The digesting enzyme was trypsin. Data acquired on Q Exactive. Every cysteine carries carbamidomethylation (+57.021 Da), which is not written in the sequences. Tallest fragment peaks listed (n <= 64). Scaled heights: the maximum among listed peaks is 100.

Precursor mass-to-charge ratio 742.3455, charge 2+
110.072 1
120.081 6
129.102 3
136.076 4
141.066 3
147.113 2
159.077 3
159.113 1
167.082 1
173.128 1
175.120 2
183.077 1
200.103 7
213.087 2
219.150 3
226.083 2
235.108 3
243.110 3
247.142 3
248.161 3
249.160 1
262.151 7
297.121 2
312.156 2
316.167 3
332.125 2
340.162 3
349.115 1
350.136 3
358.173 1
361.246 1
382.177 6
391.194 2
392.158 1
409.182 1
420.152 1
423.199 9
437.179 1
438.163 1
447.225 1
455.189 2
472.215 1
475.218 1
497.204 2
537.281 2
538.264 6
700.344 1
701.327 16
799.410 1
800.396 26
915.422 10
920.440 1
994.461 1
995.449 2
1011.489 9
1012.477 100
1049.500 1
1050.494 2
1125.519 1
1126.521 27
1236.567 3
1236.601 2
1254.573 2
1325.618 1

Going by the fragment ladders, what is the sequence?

The precursor's neutral mass is 1482.676 Da, given m/z 742.3455 and charge 2+.

Reading the y ions from the C-terminus, with water plus a proton (19.018) as the start:
y1 175.120: +156.102 = R
y2 262.151: +87.031 = S
y3 391.194: +129.043 = a gap consistent with E
y4 538.264: +147.070 = F
y5 701.327: +163.063 = Y
y6 800.396: +99.069 = V
y7 915.422: +115.026 = D
y8 1012.477: +97.055 = P
y9 1126.521: +114.044 = N
y10 1254.573: +128.052 = Q
y11 1325.618: +71.045 = A
MH+ minus the last y ion: 158.07 = tentatively A + S, or G + T, order unknown

Start at 1.007 (a proton) and follow the b series from the N-terminus:
b2 159.077: +158.070 = tentatively A + S, or G + T, order unknown
b4 358.173: +199.096 = tentatively A + Q, order unknown
b5 472.215: +114.042 = N

What the steps support is {158.070}AQNPDVYF{129.043}SR; they leave the rest open.

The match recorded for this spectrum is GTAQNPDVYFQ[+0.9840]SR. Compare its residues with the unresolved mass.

158.070 Da is GT, whose residues add up to 158.069.
129.043 Da is Q[+0.9840], whose residues add up to 129.043.
Its calculated mass is 1482.674 Da, and the precursor gives 1482.676.

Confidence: confident
Identified fragments: 120.081 F immonium | 136.076 Y immonium | 141.066 b2-H2O | 159.077 b2 | 175.120 y1 | 200.103 int AQ | 213.087 int PD | 243.110 int QN | 262.151 y2 | 312.156 int PDV | 340.162 b4-H2O | 358.173 b4 | 391.194 y3 | 455.189 b5-NH3 | 472.215 b5 | 475.218 int PDVY | 538.264 y4 | 701.327 y5 | 800.396 y6 | 915.422 y7 | 994.461 y8-H2O | 995.449 y8-NH3 | 1012.477 y8 | 1126.521 y9 | 1236.567 y10-H2O | 1254.573 y10 | 1325.618 y11